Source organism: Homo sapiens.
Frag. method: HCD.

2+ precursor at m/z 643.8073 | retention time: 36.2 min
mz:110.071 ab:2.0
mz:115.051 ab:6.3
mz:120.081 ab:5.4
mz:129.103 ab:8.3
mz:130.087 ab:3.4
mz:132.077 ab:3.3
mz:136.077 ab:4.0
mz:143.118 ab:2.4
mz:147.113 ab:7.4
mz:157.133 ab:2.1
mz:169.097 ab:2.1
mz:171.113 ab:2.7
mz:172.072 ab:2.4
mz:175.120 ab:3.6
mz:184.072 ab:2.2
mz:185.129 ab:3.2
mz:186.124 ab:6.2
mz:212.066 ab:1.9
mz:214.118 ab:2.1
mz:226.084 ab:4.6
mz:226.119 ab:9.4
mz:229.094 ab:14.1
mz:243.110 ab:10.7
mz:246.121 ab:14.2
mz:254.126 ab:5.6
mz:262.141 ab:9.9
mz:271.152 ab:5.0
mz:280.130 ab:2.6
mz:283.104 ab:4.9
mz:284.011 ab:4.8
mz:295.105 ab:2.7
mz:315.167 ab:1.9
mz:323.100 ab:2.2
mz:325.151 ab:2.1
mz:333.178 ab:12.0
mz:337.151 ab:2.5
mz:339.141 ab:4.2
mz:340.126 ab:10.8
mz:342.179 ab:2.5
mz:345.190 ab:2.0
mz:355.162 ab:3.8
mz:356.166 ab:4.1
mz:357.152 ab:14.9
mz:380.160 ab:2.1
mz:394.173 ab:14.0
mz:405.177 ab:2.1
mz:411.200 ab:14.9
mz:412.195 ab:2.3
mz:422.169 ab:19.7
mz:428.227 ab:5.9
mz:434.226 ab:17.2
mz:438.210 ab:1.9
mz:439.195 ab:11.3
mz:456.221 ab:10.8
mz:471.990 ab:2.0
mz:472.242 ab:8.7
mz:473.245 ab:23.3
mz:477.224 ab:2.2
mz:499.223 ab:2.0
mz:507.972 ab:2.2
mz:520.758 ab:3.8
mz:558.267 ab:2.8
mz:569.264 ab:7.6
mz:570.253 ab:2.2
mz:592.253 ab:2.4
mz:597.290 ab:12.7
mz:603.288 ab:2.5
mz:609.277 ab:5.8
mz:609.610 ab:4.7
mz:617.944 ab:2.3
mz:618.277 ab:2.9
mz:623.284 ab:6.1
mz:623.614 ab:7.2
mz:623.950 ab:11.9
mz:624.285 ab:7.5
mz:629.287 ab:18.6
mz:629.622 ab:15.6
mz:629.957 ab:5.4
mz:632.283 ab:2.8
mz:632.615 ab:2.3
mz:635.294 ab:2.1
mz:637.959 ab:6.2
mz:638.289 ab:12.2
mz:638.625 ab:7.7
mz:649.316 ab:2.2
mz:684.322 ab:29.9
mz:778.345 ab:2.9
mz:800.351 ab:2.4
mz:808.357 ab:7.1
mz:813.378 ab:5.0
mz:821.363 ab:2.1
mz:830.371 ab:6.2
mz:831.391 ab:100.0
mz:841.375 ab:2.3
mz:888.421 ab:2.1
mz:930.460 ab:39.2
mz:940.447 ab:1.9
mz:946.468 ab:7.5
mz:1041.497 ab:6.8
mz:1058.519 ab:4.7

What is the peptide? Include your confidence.
GGNQVFSYTADK
Match probability: 99%

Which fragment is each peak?
b2+ (115.051), immonium F (120.081), y1-H2O+ (129.103), y1-NH3+ (130.087), immonium Y (136.077), y1+ (147.113), internal GN (172.072), b3-NH3+ (212.066), b3+ (229.094), internal NQ (243.110), y2+ (262.141), y3-H2O+ (315.167), y3+ (333.178), b4-H2O+ (339.141), b4-NH3+ (340.126), internal NQV (342.179), b4+ (357.152), a5+ (428.227), y4+ (434.226), b5-H2O+ (438.210), b5-NH3+ (439.195), b5+ (456.221), internal FSYT (499.223), y9-H2O++ (520.758), y5+ (597.290), b6+ (603.288), prec-NH3++ (635.294), y6+ (684.322), y7-H2O+ (813.378), y7+ (831.391), y8+ (930.460), y9-NH3+ (1041.497), y9+ (1058.519)

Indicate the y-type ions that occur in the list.
y1, y2, y3, y4, y5, y6, y7, y8 and y9.

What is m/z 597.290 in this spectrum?
The peak at m/z 597.290 is y5+: the last 5 residues (YTADK), charge 1+.

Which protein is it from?
Polypeptide N-acetylgalactosaminyltransferase 13 (GALNT13, Q8IUC8), residues 462 to 473.